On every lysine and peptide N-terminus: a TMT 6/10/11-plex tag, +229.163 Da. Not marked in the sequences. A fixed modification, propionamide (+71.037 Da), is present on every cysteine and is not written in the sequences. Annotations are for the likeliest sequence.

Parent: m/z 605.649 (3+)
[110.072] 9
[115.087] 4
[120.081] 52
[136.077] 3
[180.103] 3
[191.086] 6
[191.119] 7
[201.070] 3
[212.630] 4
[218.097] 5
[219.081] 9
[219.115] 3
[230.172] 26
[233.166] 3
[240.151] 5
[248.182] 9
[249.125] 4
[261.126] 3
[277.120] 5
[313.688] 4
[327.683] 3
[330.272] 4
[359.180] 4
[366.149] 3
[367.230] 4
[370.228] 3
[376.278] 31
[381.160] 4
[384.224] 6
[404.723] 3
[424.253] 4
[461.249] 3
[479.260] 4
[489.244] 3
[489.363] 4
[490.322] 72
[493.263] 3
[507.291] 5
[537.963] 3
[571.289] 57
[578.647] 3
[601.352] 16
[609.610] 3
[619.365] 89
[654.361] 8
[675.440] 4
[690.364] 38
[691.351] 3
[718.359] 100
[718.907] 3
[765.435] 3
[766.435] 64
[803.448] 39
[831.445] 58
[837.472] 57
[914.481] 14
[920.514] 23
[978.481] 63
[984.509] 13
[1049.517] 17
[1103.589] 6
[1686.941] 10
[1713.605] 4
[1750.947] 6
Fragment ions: 376.278 (y1+ +K), 490.322 (y2+ +N), 619.365 (y3+ +E), 766.435 (y4+ +F), 837.472 (y5+ +A), 984.509 (y6+ +M[+15.9949]), 367.230 (b1+ +H), 424.253 (b2+ +G), 212.630 (b2++), 571.289 (b3+ +M[+15.9949]), 718.359 (b4+ +F), 831.445 (b5+ +L), 978.481 (b6+ +M[+15.9949]), 1049.517 (b7+ +A), 601.352 (y3-H2O+), 920.514 (y6-CH4SO+), 507.291 (b3-CH4SO+), 654.361 (b4-CH4SO+), 914.481 (b6-CH4SO+), 690.364 (a4+), 803.448 (a5+), 191.086 (internal M[+15.9949]A-CO), 191.119 (internal AF-CO), 219.081 (internal M[+15.9949]A), 219.115 (internal AF), 249.125 (internal FE-CO), 261.126 (internal LM[+15.9949]), 277.120 (internal FE), 366.149 (internal M[+15.9949]AF), 110.072 (H immonium), 120.081 (F immonium), 230.172 (intact tag)
Match: HGM[+15.9949]FLM[+15.9949]AFENK (99%)
Intensity explained: 88%
From protein: Guanine nucleotide-binding protein subunit alpha-12 (Gna12, P27600)
Position in protein: 125-135
Taxon: Mus musculus
Measured neutral mass: 1813.925 Da

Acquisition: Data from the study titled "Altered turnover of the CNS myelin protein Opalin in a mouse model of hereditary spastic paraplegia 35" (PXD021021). The sample was prepared from Mus musculus. Experimental condition: material: brain myelin; mixed conditions: wild type and FA2H knockout at 6, 13 and 17 months. Proteolysis: trypsin. The measurements were made on LTQ Orbitrap Velos. Multiply charged fragments may be listed at their singly charged m/z, since the data were charge-deconvoluted.